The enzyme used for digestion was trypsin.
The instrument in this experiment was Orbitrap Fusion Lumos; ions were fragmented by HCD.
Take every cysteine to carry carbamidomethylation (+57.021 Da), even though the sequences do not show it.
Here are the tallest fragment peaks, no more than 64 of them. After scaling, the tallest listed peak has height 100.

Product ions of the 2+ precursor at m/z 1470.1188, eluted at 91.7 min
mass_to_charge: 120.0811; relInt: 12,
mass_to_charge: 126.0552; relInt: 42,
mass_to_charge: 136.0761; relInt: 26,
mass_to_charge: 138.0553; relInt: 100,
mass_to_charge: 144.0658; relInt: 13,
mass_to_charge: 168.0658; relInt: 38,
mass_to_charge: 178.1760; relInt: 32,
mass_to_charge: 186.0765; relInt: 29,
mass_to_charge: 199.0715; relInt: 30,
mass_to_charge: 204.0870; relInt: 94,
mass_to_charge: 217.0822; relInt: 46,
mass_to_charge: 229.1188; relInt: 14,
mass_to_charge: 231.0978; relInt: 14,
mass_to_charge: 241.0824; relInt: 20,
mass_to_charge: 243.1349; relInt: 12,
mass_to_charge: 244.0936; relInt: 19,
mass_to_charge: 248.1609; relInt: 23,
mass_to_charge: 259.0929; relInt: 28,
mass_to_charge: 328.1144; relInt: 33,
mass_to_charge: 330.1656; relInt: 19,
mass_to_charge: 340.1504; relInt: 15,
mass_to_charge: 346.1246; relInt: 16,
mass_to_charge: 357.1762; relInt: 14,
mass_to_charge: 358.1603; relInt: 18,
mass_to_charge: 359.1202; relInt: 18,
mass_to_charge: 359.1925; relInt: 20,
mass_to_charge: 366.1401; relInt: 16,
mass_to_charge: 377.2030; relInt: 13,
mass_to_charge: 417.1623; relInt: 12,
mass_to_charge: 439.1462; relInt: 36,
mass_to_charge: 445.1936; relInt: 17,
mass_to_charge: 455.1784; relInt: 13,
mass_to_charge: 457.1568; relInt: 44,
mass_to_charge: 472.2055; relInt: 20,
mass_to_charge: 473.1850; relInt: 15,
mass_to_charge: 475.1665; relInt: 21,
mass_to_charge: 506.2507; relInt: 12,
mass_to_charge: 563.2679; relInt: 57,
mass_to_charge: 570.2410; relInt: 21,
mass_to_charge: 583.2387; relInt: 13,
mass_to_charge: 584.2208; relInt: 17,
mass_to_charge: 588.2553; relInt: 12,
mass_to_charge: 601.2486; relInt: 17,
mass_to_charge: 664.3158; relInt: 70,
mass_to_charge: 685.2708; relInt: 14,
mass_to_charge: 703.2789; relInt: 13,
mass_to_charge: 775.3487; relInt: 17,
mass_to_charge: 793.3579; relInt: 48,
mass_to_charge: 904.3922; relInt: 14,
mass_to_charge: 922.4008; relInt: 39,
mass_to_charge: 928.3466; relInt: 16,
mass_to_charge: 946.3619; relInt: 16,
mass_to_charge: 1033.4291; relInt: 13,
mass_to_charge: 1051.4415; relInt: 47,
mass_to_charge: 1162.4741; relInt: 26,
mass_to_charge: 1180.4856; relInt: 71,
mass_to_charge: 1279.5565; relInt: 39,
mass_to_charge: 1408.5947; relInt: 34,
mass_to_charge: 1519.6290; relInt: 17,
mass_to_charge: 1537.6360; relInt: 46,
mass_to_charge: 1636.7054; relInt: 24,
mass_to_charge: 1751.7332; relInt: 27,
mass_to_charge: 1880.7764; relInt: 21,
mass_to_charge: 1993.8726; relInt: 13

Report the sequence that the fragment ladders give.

Precursor (2+) at m/z 1470.1188: neutral mass 2938.223 Da.

y ions read from the C-terminal end; the starting point is water plus a proton (19.018):
y2 248.1609: +229.1431 = perhaps K + T (order unknown)
y3 377.2030: +129.0421 = E
y4 506.2507: +129.0477 = E
y5 563.2679: +57.0172 = G
y6 664.3158: +101.0479 = T
y7 793.3579: +129.0421 = E
y8 922.4008: +129.0429 = E
y9 1051.4415: +129.0407 = E
y10 1180.4856: +129.0441 = E
y11 1279.5565: +99.0709 = V
y12 1408.5947: +129.0382 = E
y13 1537.6360: +129.0413 = E
y14 1636.7054: +99.0694 = V
y15 1751.7332: +115.0278 = D
y16 1880.7764: +129.0432 = E
y17 1993.8726: +113.0962 = L/I
Whole peptide (MH+) minus the last y ion: 945.36 = residues not identified by this step

b series, read from the N-terminus, starting from a proton (1.007):
b2 259.0929: +258.0856 = tentatively E + E
b3 346.1246: +87.0317 = S
b4 475.1665: +129.0419 = E
b5 588.2553: +113.0888 = L/I
b6 703.2789: +115.0236 = D
b8 946.3619: +243.0830 = perhaps D + Q, or E + N, or G + W (order unknown)

Result: [gap 258.0856]SELD[gap 243.0830]LEDVEEVEEEETGEE[gap 229.1431], incomplete where a mass is shown. L = Leu or Ile.

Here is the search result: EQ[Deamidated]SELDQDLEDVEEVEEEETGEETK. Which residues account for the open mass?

Gap 258.0856 -> EQ[Deamidated] (258.085)
Gap 243.0830 -> QD (243.086)
Gap 229.1431 -> TK (229.143)
Peptide mass: 2938.210 Da (calculated).

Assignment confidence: 0.95
Fragment assignments:
248.1609 y2
377.2030 y3
506.2507 y4
563.2679 y5
664.3158 y6
793.3579 y7
922.4008 y8
1051.4415 y9
1180.4856 y10
1279.5565 y11
1408.5947 y12
1537.6360 y13
1636.7054 y14
1751.7332 y15
1880.7764 y16
1993.8726 y17
259.0929 b2
346.1246 b3
475.1665 b4
588.2553 b5
703.2789 b6
946.3619 b8
359.1925 y3-H2O
775.3487 y7-H2O
904.3922 y8-H2O
1033.4291 y9-H2O
1162.4741 y10-H2O
1519.6290 y13-H2O
241.0824 b2-H2O
328.1144 b3-H2O
457.1568 b4-H2O
570.2410 b5-H2O
685.2708 b6-H2O
928.3466 b8-H2O
231.0978 a2
199.0715 Q[Deamidated]S-H2O internal
217.0822 Q[Deamidated]S internal
229.1188 LD internal
243.1349 EL internal
244.0936 DQ internal
330.1656 SEL internal
340.1504 ELD-H2O internal
357.1762 LDQ internal
358.1603 ELD internal
359.1202 DQD internal
417.1623 EETG internal
445.1936 SELD internal
472.2055 LDQD internal
473.1850 DLED internal